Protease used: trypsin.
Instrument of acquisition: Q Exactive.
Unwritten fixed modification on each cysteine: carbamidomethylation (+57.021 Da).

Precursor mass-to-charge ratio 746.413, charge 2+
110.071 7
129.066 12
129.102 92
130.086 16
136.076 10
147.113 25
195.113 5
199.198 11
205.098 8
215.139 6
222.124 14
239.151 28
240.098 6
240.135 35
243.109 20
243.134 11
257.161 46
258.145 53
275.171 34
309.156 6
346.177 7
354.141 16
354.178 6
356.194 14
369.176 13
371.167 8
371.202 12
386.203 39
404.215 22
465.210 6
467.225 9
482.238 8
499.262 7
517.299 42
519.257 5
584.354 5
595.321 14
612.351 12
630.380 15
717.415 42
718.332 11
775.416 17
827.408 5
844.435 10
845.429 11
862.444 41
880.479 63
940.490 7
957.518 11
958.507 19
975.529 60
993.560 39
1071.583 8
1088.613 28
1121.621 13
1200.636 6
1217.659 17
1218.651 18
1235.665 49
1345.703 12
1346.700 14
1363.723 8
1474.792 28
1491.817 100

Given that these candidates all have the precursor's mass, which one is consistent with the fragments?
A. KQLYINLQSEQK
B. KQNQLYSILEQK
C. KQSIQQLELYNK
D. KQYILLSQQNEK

Candidate B, KQNQLYSILEQK. b and y ions matched in the spectrum: 9 for A, 21 for B, 5 for C and 5 for D.

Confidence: firm, 99%
Fragment matches: 1491.817: precursor; 129.102: y1-18; 880.479: y7; 975.529: b8; 258.145: y2-17; 1235.665: y10; 257.161: b2; 717.415: y6; 517.299: y4; 862.444: b7; 993.560: y8; 386.203: y3-18; 240.135: b2-17; 275.171: y2; 1088.613: b9; 239.151: b2-18; 147.113: y1; 404.215: y3; 243.109: int. QN; 958.507: b8-17; 775.416: b6; 1217.659: b10; 130.086: y1-17; 630.380: y5; 1346.700: y11-17; 356.194: int. NQL; 595.321: b5-17; 1121.621: y9; 612.351: b5; 1345.703: b11; 371.202: b3; 957.518: b8-18; 243.134: int. LE; 844.435: b7-18; 136.076: immonium Y; 1363.723: y11; 371.167: int. QNQ; 482.238: b4-17; 1071.583: b9-17; 499.262: b4; 215.139: int. LE-28; 354.178: b3-17; 1200.636: b10-17; 519.257: int. NQLY; 584.354: a5